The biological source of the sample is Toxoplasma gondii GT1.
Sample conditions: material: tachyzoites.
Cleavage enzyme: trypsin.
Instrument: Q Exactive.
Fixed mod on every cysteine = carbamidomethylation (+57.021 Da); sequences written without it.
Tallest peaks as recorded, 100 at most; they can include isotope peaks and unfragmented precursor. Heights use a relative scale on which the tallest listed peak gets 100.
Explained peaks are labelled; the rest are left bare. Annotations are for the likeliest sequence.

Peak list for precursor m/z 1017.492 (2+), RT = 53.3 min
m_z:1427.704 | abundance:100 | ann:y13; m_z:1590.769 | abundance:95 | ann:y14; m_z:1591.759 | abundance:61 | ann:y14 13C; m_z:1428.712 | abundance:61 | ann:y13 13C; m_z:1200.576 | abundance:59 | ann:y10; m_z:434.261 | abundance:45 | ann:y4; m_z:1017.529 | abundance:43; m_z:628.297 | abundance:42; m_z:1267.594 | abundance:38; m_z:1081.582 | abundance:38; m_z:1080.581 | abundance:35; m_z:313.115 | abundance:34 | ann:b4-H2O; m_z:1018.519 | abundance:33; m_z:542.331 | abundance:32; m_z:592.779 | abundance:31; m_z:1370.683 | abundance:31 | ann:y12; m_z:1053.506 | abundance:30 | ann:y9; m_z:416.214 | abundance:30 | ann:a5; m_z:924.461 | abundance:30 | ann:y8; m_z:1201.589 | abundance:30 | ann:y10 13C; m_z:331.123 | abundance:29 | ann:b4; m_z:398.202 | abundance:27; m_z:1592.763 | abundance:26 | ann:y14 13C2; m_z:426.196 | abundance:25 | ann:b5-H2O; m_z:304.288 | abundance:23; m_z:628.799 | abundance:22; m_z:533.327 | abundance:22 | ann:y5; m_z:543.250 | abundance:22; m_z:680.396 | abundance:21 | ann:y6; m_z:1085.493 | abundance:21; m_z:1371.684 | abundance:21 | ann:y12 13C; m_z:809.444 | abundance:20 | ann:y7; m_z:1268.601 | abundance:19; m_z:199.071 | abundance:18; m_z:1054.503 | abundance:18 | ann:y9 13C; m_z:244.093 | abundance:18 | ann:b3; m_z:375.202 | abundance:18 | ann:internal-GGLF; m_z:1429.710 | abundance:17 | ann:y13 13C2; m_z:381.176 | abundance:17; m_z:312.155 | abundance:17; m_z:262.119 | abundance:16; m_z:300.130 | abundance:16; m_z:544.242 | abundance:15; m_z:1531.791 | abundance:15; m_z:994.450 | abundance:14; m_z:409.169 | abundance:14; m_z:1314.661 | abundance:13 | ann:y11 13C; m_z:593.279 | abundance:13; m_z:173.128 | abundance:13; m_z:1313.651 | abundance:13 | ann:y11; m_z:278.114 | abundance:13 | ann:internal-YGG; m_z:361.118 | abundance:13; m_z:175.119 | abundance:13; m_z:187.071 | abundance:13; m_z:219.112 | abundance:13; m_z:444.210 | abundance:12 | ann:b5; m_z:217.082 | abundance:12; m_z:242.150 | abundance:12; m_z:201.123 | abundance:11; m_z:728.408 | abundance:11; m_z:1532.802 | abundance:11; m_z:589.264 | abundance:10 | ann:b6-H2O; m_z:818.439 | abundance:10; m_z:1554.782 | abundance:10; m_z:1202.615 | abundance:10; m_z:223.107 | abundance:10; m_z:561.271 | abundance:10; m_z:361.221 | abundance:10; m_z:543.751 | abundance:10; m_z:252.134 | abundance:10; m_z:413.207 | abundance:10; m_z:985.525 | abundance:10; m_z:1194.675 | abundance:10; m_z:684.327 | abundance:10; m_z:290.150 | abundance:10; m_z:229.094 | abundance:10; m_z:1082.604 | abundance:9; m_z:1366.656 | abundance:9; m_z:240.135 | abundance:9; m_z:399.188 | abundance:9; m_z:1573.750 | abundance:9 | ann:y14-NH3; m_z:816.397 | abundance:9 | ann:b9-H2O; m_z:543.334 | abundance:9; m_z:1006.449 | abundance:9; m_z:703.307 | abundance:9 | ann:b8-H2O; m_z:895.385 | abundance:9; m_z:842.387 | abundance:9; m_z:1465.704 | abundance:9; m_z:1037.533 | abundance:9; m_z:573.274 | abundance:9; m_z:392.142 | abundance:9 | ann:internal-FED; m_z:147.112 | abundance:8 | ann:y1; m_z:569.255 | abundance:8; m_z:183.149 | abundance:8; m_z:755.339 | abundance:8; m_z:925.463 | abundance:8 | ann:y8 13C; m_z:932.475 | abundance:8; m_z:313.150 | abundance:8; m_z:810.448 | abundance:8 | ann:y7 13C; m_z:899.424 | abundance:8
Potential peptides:
1. GGESIYGGLFEDEFVSSLK | 99%
PTMs: none
Calculated monoisotopic mass: 2032.9630 Da
Explained intensity: 49%
From protein: Peptidyl-prolyl cis-trans isomerase (TGGT1_289250, A0A125YZ76)
Position in protein: 62-80
Taxon: Toxoplasma gondii
Neutral mass: 2032.969 Da